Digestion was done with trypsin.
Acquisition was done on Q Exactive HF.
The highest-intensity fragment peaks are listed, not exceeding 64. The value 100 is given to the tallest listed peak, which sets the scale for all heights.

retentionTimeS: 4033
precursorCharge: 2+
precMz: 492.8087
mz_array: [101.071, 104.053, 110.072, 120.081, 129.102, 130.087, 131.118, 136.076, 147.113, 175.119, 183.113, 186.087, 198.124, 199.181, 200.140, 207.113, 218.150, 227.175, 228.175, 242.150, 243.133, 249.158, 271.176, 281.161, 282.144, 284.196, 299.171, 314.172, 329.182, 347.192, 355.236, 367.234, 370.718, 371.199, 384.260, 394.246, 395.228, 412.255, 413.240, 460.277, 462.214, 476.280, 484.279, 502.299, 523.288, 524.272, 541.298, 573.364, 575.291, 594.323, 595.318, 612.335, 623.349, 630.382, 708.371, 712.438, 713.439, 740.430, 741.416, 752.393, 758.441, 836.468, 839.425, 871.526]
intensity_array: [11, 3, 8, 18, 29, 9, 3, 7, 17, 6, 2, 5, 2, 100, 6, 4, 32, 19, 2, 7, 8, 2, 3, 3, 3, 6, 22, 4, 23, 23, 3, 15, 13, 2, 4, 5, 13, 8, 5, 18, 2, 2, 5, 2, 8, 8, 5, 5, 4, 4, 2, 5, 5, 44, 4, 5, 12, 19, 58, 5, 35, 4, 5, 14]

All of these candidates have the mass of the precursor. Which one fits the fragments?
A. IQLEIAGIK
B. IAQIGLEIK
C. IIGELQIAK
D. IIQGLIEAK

It's D: IIQGLIEAK. Matched b and y ions stand at 6 for A, 2 for B, 7 for C and 11 for D.

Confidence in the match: 99%
Identified fragments:
m/z 147.113: y1
m/z 218.150: y2
m/z 347.192: y3
m/z 460.277: y4
m/z 573.364: y5
m/z 630.382: y6
m/z 758.441: y7
m/z 871.526: y8
m/z 227.175: b2
m/z 355.236: b3
m/z 412.255: b4
m/z 129.102: y1-H2O
m/z 130.087: y1-NH3
m/z 200.140: y2-H2O
m/z 329.182: y3-H2O
m/z 740.430: y7-H2O
m/z 741.416: y7-NH3
m/z 370.718: y7-H2O++
m/z 394.246: b4-H2O
m/z 395.228: b4-NH3
m/z 199.181: a2
m/z 384.260: a4
m/z 186.087: int QG
m/z 242.150: int IQ
m/z 243.133: int IE
m/z 284.196: int GLI
m/z 299.171: int IQG
m/z 314.172: int IEA
m/z 413.240: int GLIE
m/z 101.071: immonium Q
Looks chimeric with: FSEFSTLR [z=2] - y1 175.119, y4 476.280, y5 623.349, y6 752.393, y7 839.425